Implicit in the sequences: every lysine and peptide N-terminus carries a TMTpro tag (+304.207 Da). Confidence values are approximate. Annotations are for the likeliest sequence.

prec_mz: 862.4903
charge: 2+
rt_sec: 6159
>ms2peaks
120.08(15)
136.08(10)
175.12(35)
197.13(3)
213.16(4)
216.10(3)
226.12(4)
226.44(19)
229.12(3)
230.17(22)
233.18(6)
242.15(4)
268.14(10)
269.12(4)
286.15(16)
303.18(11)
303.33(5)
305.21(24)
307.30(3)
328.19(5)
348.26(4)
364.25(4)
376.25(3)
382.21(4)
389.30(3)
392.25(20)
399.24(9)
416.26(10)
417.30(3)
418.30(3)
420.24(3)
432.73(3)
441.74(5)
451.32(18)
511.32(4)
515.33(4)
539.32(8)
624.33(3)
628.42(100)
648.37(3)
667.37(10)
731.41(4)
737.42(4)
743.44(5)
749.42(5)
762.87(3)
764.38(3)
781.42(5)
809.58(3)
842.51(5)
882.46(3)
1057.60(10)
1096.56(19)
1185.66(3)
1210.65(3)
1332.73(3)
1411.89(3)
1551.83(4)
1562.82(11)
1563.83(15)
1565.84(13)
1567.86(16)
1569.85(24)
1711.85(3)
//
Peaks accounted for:
175.12 → y1
303.18 → y2
416.26 → y3
515.33 → y4
628.42 → y5
743.44 → y6
842.51 → y7
1057.60 → y9
1185.66 → y10
1332.73 → y11
392.25 → b1
539.32 → b2
667.37 → b3
781.42 → b4
882.46 → b5
1096.56 → b7
286.15 → y2-NH3
399.24 → y3-NH3
364.25 → a1
511.32 → a2
213.16 → int LV
216.10 → int NT
229.12 → int DL
242.15 → int IQ
328.19 → int VDL
120.08 → F immonium
305.21 → tag ion
Assignment: SFQNTVDLVIQR (99%)
Formula: C70[13C]7H127N19[15N]2O23
Precursor mass error: +4.1 ppm
Share of listed intensity explained: 57%
Bond coverage: 11 of 11
Precursor neutral mass: 1722.966 Da
Order not shown by the fragments: none

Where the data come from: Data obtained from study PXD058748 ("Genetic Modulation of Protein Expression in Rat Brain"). organism=Rattus norvegicus. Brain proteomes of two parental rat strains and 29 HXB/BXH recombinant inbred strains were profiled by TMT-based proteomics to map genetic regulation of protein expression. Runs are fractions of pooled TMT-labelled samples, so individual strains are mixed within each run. Sample conditions: material: whole brain. Enzymatic digestion was performed using trypsin. Fragment spectra were generated by HCD and measured on Orbitrap Fusion.